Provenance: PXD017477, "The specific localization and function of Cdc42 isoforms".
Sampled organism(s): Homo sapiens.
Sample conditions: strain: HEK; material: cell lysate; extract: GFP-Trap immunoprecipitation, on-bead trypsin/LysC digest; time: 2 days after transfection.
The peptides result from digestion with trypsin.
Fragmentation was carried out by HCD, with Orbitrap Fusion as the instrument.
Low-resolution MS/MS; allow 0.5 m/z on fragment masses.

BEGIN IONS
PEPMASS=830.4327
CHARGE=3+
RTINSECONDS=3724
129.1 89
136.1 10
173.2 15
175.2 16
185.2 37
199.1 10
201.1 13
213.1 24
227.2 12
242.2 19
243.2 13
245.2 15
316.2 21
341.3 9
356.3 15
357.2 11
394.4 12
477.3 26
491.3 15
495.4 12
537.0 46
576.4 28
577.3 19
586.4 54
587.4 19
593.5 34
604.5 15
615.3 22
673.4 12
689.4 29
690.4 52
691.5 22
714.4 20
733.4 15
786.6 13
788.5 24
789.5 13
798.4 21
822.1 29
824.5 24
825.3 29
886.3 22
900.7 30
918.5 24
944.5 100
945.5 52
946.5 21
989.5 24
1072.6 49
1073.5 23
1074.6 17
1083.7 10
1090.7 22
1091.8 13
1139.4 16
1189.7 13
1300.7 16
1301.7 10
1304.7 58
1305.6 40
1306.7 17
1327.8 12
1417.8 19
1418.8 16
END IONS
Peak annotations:
| m/z | ion |
|---|---|
| 944.5 | y(8) |
| 1304.7 | b(13) |
| 586.4 | b(12)-18^2+ or y(5)-18 |
| 945.5 | y(8) iso1 |
| 690.4 | b(7) |
| 1072.6 | y(9) |
| 537.0 | b(11)-18^2+ or y(9)^2+ |
| 1305.6 | b(13) iso1 |
| 593.5 | y(10)^2+ |
| 900.7 | y(16)^2+ |
| 918.5 | b(9) |
| 824.5 | precursor-18^3+ |
| 989.5 | b(10) |
| 1073.5 | y(9) iso1 |
| 1090.7 | b(11) |
| 691.5 | b(7) iso1 |
| 798.4 | y(22)^3+ |
| 1417.8 | b(14) |
| 175.2 | y(1) |
| 1418.8 | b(14) iso1 |
| 1300.7 | y(11) |
| 491.3 | y(4) |
| 733.4 | y(6) |
| 604.5 | y(5) |
| 786.6 | y(14)^2+ |
| 1189.7 | b(12) |
| 1091.8 | b(11) iso1 |
| 673.4 | b(7)-17 |
| 394.4 | b(8)^2+ |
| 1301.7 | y(11) iso1 |
Likeliest peptide: PPNGPNLPMATVDIKNPEITTNR (confidence 0.99)
PTMs: none
Theoretical neutral mass: 2488.2744 Da
Error: +0.7 ppm
Explained intensity: 55%
Backbone bonds with an ion: 14 of 22
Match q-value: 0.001
Organism: Homo sapiens
Order taken from the database: P2-L7, N16-P17, T20-N22